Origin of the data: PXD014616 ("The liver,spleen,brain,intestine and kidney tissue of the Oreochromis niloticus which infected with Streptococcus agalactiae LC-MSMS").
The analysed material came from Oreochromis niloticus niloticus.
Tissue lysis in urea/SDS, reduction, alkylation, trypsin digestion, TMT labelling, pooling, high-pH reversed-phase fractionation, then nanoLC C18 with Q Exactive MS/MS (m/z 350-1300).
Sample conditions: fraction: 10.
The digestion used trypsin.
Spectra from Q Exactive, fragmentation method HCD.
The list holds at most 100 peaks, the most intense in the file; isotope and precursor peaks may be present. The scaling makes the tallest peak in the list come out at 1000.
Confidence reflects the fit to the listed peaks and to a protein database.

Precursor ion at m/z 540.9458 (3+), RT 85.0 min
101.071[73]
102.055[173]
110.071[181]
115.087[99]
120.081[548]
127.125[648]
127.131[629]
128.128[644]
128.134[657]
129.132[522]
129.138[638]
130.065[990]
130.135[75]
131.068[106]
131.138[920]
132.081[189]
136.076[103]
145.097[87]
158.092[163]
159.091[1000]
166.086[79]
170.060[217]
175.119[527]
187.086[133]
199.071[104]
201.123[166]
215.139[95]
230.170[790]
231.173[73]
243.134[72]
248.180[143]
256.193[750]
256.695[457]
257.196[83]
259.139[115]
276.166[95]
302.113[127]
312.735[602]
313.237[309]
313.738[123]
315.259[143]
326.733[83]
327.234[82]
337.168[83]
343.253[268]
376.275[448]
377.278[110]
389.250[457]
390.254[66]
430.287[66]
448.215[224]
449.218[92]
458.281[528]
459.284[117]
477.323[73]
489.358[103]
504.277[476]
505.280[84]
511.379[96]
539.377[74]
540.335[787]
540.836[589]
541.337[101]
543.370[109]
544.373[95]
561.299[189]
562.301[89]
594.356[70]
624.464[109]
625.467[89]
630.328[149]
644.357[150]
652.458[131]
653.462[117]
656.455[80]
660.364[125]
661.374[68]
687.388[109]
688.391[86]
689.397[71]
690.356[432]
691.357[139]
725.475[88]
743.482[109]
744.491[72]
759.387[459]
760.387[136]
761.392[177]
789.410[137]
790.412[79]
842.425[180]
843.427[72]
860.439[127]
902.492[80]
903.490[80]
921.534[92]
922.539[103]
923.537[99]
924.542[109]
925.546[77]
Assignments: reporter ion (127.13), reporter ion (127.13), reporter ion (128.13), reporter ion (128.13), reporter ion (129.13), reporter ion (129.14), reporter ion (130.14), reporter ion (131.14), y1-NH3+ (158.09), W immonium (159.09), y1+ (175.12), intact tag (230.17), intact tag M+1 (231.17), y2-NH3+ (259.14), y2+ (276.17), a1+ (315.26), y5-NH3++ (337.17), b1+ (343.25), y3+ (389.25), y3+ M+1 (390.25), a2+ (430.29), b2+ (458.28), b2+ M+1 (459.28), y4+ (504.28), y4+ M+1 (505.28), b3+ (644.36), y5+ (690.36), y5+ M+1 (691.36), b4+ (759.39), b4+ M+1 (760.39), y6+ (761.39), b5-H2O+ (842.43), b5-H2O+ M+1 (843.43), b5+ (860.44)
Peptide: [TMT6plex]-IDWDTAWDLTR
Conf.: 99%
Modifications: a TMT 6/10/11-plex tag on the N-terminus | Molecular formula: C71[13C]4H110N17[15N]O22 | Calculated mass: 1619.8147 Da | Matched intensity: 50% | Cleavages seen: 10 of 10 | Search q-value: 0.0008 | Taxon: Oreochromis niloticus